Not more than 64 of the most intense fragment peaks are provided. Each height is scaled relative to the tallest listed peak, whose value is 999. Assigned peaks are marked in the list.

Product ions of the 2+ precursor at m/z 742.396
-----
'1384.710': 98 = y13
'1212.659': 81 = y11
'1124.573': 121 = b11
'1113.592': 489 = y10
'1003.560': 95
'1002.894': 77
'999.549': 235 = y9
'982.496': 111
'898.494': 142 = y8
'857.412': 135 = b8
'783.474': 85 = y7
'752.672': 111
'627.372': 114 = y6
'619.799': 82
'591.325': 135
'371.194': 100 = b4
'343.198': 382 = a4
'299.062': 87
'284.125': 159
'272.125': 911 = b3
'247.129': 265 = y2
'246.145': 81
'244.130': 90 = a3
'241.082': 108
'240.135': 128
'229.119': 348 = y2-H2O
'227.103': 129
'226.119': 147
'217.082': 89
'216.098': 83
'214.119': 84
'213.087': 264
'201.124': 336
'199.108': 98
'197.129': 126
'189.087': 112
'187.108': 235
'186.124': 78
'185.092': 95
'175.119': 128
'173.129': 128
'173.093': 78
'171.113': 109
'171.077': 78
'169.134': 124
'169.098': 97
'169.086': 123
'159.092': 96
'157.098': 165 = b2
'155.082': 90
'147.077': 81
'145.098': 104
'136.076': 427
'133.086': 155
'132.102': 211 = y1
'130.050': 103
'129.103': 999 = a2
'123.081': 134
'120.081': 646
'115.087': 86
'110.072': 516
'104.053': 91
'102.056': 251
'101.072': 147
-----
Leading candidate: VGDVNTDRPGLLDL
Estimated probability: 0.99
Monoisotopic mass: 1482.7678 Da; Backbone bonds with an ion: 11 of 13; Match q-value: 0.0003; Species: Mus musculus; Precursor neutral mass: 1482.777 Da; Order taken from the database: P9-L11

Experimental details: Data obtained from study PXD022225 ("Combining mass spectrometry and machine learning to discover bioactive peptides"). The sample was obtained from Mus musculus. Digestion protocol: none (no protease). Acquired with HCD fragmentation.